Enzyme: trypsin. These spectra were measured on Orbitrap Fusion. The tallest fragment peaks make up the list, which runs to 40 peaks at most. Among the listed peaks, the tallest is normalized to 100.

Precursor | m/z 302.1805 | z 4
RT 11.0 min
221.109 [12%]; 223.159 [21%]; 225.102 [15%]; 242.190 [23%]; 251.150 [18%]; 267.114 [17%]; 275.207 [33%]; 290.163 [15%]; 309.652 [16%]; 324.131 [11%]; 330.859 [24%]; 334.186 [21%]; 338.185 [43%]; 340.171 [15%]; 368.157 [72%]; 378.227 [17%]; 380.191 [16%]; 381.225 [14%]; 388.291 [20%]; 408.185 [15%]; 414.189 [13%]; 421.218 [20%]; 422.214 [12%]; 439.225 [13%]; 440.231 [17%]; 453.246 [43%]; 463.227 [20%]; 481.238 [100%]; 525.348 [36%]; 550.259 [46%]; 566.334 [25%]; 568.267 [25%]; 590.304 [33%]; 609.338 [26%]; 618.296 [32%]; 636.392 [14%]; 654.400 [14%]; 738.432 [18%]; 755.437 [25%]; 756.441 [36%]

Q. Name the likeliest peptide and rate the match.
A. ISHLTEHLKK (prob. 99%)

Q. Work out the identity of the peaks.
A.
m/z 275.207: y(2)
m/z 388.291: y(3)
m/z 525.348: y(4)
m/z 654.400: y(5)
m/z 755.437: y(6)
m/z 378.227: y(6)²⁺
m/z 338.185: b(3)
m/z 636.392: y(5)-H2O